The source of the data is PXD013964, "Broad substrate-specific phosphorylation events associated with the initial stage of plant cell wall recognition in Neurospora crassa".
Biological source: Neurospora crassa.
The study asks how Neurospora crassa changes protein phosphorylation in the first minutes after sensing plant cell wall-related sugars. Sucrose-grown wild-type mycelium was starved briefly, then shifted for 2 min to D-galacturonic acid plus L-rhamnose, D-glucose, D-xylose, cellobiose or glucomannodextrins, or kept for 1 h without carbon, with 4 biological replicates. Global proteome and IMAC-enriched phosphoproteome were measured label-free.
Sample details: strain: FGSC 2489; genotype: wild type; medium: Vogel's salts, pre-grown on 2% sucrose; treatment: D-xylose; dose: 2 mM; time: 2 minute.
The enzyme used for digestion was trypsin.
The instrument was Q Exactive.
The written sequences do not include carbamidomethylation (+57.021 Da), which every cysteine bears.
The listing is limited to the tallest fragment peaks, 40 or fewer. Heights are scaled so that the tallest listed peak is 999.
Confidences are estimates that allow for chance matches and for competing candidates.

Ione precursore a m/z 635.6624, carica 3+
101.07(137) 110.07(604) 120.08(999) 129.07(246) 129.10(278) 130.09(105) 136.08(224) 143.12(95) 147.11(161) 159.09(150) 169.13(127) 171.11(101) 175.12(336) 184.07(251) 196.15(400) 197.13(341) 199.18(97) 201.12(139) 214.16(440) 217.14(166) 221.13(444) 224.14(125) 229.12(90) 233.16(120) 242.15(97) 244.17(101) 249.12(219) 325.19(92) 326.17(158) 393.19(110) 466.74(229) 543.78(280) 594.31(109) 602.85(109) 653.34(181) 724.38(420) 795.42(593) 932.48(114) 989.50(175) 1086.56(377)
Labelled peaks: 120.08 [immonium F] | 110.07 [immonium H] | 795.42 [y7] | 221.13 [int(TF-CO)] | 214.16 [a2] | 724.38 [y6] | 1086.56 [y10] | 175.12 [y1] | 543.78 [y10^2] | 466.74 [y8^2] | 249.12 [int(TF)] | 653.34 [y5] | 989.50 [y9] | 326.17 [b3-NH3] | 201.12 [int(LS)] | 101.07 [a1] | 224.14 [b2-H2O] | 932.48 [y8] | 393.19 [y3] | 594.31 [y11^2] | 242.15 [b2] | 325.19 [b3-H2O] | 229.12 [int(LD)]
Leading candidate: QITFLDTPGHAAFLSMR
Confidence: confident, 99%
Modified residues: none | Molecular formula: C86H133N23O24S | Theoretical neutral mass: 1903.9615 Da | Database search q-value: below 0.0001 | Protein match: Translation initiation factor IF-2, mitochondrial (NCU06103, Q7S5I4) | Position in protein: 796-812 | Taxon: Neurospora crassa | Observed mass: 1903.965 Da